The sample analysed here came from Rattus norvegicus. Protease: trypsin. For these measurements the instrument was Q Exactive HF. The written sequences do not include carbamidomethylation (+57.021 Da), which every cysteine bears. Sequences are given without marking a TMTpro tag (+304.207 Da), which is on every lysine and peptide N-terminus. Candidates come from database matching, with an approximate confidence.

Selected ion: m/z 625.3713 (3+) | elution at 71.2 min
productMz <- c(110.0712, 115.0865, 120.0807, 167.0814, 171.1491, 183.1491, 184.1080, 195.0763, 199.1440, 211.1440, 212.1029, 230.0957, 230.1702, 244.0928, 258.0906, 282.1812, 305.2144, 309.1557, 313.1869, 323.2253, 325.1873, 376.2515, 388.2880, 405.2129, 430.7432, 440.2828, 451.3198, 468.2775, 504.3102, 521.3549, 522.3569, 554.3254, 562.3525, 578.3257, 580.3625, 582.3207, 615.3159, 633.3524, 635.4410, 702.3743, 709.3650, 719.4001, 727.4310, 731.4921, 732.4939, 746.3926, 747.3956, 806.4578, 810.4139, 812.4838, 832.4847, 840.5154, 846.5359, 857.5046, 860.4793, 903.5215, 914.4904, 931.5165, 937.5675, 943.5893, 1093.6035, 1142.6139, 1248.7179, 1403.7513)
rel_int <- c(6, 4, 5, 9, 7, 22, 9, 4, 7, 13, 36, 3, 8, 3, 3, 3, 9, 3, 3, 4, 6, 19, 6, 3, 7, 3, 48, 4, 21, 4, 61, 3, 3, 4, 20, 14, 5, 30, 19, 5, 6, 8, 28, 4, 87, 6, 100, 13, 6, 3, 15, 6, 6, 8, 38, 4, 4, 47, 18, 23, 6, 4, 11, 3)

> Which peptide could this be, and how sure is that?
AQENIAPNPLAK
P(correct): 99%

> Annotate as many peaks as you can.
int PL-CO at 183.15, int PN-CO at 184.11, int PL at 211.14, int PN at 212.10, int EN at 244.09, int IAP at 282.18, whole tag at 305.21, int PNP at 309.16, int NPL at 325.19, b1 at 376.25, y1 at 451.32, b2 at 504.31, y2 at 522.36, b3 at 633.35, y3 at 635.44, a4 at 719.40, y4 at 732.49, b4 at 747.40, a5 at 832.48, y5 at 846.54, b5 at 860.48, a6 at 903.52, b6-NH3 at 914.49, b6 at 931.52, y6 at 943.59, b8 at 1142.61

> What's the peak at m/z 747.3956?
At m/z 747.3956 the ion is b4, which denotes the first 4 residues (AQEN), charge 1+.

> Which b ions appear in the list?
b1, b2, b3, b4, b5, b6 and b8.